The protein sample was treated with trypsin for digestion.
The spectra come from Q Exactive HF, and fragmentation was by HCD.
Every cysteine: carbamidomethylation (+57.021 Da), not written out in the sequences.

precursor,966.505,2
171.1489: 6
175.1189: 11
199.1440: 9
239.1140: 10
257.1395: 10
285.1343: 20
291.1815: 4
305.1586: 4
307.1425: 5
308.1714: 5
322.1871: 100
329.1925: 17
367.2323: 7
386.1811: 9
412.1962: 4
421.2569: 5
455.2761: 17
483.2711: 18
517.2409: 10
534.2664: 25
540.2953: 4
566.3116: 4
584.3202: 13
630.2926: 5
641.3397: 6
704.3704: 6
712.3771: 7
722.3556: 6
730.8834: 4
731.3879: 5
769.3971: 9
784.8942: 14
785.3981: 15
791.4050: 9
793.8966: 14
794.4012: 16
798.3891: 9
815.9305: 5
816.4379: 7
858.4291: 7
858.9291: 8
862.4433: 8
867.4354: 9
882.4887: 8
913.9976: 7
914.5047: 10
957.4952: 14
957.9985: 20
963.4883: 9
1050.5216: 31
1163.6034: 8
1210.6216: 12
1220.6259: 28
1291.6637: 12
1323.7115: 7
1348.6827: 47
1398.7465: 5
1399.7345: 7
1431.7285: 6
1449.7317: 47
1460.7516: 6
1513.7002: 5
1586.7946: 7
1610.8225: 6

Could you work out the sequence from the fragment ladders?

Precursor: m/z 966.505; charge: 2+; neutral mass: 1930.995 Da.

y series read C-terminus first; origin at water plus a proton (19.018):
y1 175.1189: +156.1011 = R
y2 322.1871: +147.0682 = F
y4 534.2664: +212.0793 = perhaps D + P (order unknown)
y6 704.3704: +170.1040 = perhaps A + V, or G + L/I (order unknown)
y7 791.4050: +87.0346 = S
y8 862.4433: +71.0383 = A
y9 963.4883: +101.0450 = T
y10 1050.5216: +87.0333 = S
y11 1163.6034: +113.0818 = L/I
y12 1220.6259: +57.0225 = G
y13 1291.6637: +71.0378 = A
y14 1348.6827: +57.0190 = G
y15 1449.7317: +101.0490 = T
y16 1586.7946: +137.0629 = H
Delta mass, final y ion to intact peptide (MH+): 345.21 = an unresolved gap

b series, read from the N-terminus, starting from a proton (1.007):
b2 199.1440: +198.1367 = a mass that would fit V + V
b4 483.2711: +284.1271 = perhaps F + H (order unknown)
b5 584.3202: +101.0491 = T
b6 641.3397: +57.0195 = G
b7 712.3771: +71.0374 = A
b8 769.3971: +57.0200 = G
b9 882.4887: +113.0916 = L/I
b ion 1398.7465: +516.2578 = an unresolved gap
b ion 1610.8225: +212.0760 = perhaps D + P (order unknown)
Interval from the last b ion to the full peptide (MH+ less H2O): 303.17 = perhaps F + R (order unknown)

Across the two ladders, b 199.1440 to the complement of y 1586.7946: 147.07 = F

Combined: <198.1367>FHTGAGLSTAS<170.1040><212.0760>FR. These steps give only the mass of each gap. Leu and Ile weigh the same, so both are written L.

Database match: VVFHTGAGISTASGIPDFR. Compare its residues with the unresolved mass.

Gap 198.1367 -> VV (198.137)
Gap 170.1040 -> GI (170.106)
Gap 212.0760 -> PD (212.080)
Total: 1930.990 Da calculated, 1930.995 Da from the precursor.

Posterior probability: 0.99
Explained peaks:
m/z 322.1871: y2
m/z 1348.6827: y14
m/z 1449.7317: y15
m/z 1050.5216: y10
m/z 1220.6259: y12
m/z 534.2664: y4
m/z 285.1343: int(FH)
m/z 957.9985: precursor-H2O(2+) 13C
m/z 483.2711: b4
m/z 455.2761: a4
m/z 794.4012: y16(2+) 13C
m/z 785.3981: y16-H2O(2+) 13C
m/z 784.8942: y16-H2O(2+)
m/z 957.4952: precursor-H2O(2+)
m/z 793.8966: y16(2+)
m/z 584.3202: b5
m/z 1291.6637: y13
m/z 1210.6216: b13-H2O
m/z 175.1189: y1
m/z 517.2409: y4-NH3
m/z 257.1395: int(FH-CO)
m/z 239.1140: int(HT)
m/z 769.3971: b8
m/z 386.1811: int(FHT)
m/z 199.1440: b2
m/z 963.4883: y9
m/z 791.4050: y7
m/z 867.4354: y17(2+)
m/z 858.9291: y17-H2O(2+) 13C
m/z 862.4433: y8
m/z 1163.6034: y11
m/z 882.4887: b9
m/z 1586.7946: y16
m/z 712.3771: b7
m/z 858.4291: y17-H2O(2+)
m/z 171.1489: a2
m/z 1431.7285: y15-H2O
m/z 704.3704: y6
m/z 641.3397: b6
m/z 1610.8225: b17
m/z 1398.7465: b15
m/z 305.1586: y2-NH3
m/z 566.3116: b5-H2O